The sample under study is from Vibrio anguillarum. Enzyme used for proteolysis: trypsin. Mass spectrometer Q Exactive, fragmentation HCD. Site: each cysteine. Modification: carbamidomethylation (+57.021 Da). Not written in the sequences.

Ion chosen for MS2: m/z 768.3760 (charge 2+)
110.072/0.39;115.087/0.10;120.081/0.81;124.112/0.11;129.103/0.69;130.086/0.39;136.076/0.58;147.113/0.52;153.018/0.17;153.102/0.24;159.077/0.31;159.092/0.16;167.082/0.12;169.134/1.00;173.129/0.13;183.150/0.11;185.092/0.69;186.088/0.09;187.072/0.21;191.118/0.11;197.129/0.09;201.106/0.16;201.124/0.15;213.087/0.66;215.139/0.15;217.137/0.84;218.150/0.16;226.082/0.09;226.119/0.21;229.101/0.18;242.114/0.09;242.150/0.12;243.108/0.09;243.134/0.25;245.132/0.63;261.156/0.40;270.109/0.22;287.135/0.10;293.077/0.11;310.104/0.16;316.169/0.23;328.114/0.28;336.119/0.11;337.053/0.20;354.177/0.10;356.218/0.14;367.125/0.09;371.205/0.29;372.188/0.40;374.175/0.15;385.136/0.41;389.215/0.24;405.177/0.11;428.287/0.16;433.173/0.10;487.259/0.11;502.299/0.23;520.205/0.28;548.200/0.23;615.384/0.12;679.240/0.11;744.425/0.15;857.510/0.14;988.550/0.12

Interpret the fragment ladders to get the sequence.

Taking the precursor at m/z 768.3760 with its charge of 2+, we get a neutral mass of 1534.737 Da.

y ladder as read from the C-terminus, with water plus a proton (19.018) as the base:
y1 147.113: +128.095 = K
y2 261.156: +114.043 = N
y3 389.215: +128.059 = Q
y4 502.299: +113.084 = L/I
y5 615.384: +113.085 = L/I
y6 744.425: +129.041 = E
y7 857.510: +113.085 = L/I
y8 988.550: +131.040 = M
Interval from the last y ion to the full peptide (MH+): 547.19 = a gap, not read here

Reading from the N-terminal end, the b series starts at a proton (1.007):
b2 213.087: +212.080 = a gap, perhaps D + P
b3 328.114: +115.027 = D
b4 385.136: +57.022 = G
b5 548.200: +163.064 = Y
b6 679.240: +131.040 = M

Together the steps give [gap 212.080]DGYMLELLQNK, with each open stretch written as its mass. Mass does not tell L from I, so L stands for either.

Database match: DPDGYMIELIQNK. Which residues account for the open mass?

- DP: calculated 212.080, observed 212.080
Calculated mass 1534.734 Da; observed 1534.737 Da.

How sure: 99%
Matched peaks: y1-H2O 129.103, y1-NH3 130.086, Y immonium 136.076, y1 147.113, a2 185.092, b2 213.087, y2 261.156, int(PDG) 270.109, b3-H2O 310.104, b3 328.114, int(DGY) 336.119, int(IEL) 356.218, b4-H2O 367.125, y3-H2O 371.205, y3-NH3 372.188, int(MIE) 374.175, b4 385.136, y3 389.215, int(PDGY) 433.173, int(MIEL) 487.259, y4 502.299, a5 520.205, b5 548.200, y5 615.384, b6 679.240, y6 744.425, y7 857.510, y8 988.550